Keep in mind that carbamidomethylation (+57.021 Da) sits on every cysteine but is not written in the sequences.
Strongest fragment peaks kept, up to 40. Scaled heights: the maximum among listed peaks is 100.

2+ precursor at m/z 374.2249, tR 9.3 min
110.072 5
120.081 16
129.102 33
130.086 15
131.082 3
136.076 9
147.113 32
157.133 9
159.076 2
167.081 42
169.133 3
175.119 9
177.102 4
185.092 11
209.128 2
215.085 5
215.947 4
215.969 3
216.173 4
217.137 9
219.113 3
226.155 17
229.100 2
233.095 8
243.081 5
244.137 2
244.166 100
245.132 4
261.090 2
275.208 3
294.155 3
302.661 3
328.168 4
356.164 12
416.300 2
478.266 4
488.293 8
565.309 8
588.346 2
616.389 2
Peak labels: 120.081: immonium F | 129.102: y1-H2O | 130.086: y1-NH3 | 147.113: y1 | 226.155: y2-H2O | 244.166: y2
Call: TVGVFPK
Estimated confidence: uncertain, 45%
Lower-ranked matches: ASVVFPK [outside chance, 10%]
Observed mass: 746.435 Da

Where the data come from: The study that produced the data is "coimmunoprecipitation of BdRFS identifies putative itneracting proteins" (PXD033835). The biological source of the sample is Brachypodium distachyon. Conditions of this sample: material: leaf; health: healthy; extract: co-immunoprecipitation eluate, in-gel trypsin digest. The peptides come from proteins digested with trypsin. Acquisition: HCD on Q Exactive HF.